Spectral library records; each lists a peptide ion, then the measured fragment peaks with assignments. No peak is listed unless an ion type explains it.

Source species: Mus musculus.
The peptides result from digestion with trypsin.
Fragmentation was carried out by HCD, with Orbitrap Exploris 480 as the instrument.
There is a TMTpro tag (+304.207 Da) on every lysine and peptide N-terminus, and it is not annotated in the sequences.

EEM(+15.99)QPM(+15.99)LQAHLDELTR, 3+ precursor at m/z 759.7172
175.121	87	y1+
305.217	23	whole tag
434.261	41	b1+
442.239	20	y7++
518.298	88	y4+
563.304	60	b2+
633.326	49	y5+
646.344	25	b3-CH4SO+
688.376	20	y12-CH4SO++
710.342	49	b3+
720.373	28	y12++
746.412	48	y6+
774.402	65	b4-CH4SO+
838.402	100	b4+
883.474	70	y7+
884.474	73	y7+ isotope
954.507	74	y8+
1082.568	35	y9+
1195.655	17	y10+
1375.748	48	y12-CH4SO+
Estimated probability: 99%